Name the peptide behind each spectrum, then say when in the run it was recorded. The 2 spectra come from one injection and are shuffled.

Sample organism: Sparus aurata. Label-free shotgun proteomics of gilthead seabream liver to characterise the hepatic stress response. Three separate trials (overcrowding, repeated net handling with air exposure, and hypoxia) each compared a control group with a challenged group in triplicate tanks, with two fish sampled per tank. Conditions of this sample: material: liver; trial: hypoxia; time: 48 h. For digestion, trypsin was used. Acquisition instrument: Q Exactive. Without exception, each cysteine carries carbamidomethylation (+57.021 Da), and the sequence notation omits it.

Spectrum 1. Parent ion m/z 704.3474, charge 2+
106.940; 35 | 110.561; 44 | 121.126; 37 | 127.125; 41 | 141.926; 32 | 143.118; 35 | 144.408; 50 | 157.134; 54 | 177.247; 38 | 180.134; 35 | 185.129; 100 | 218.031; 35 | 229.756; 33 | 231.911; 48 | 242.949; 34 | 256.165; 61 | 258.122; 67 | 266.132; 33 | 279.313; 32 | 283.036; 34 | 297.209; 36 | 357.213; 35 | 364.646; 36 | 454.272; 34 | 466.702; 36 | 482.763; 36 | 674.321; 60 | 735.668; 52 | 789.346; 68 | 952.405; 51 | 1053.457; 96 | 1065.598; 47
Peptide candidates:
* LAAVTYN(+0.98)GVDNNR, 99%
Fragment annotation: [(157.13, "a2"), (185.13, "b2"), (256.17, "b3"), (674.32, "y6"), (789.35, "y7"), (952.41, "y8"), (1053.46, "y9")]
RT (min): 43.1

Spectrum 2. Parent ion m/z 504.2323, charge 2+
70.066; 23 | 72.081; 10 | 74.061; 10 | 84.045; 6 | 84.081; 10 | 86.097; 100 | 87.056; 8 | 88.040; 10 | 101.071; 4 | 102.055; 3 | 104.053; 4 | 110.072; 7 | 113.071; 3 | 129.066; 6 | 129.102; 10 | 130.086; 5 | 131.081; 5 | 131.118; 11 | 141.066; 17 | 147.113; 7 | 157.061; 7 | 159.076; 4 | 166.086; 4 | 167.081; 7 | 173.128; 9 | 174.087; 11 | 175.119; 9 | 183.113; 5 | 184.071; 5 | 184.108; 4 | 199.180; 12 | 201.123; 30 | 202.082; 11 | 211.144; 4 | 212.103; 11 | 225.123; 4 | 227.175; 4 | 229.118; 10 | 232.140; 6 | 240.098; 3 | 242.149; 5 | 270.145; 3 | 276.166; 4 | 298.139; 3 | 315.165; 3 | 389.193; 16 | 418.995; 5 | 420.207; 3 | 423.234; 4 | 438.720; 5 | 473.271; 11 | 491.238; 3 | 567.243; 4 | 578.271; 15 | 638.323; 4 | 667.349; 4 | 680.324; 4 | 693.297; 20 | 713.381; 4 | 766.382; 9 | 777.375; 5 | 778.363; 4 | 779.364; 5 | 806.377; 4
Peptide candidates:
* NSLDSCVGR, 99%
Fragment annotation: [(72.08, "imm(V)"), (86.10, "imm(L/I)"), (87.06, "a1"), (88.04, "imm(D)"), (174.09, "a2"), (175.12, "y1"), (184.07, "b2-H2O"), (202.08, "b2"), (232.14, "y2"), (298.14, "b3-NH3"), (315.17, "b3"), (491.24, "y4"), (578.27, "y5"), (693.30, "y6"), (806.38, "y7")]
RT (min): 24.2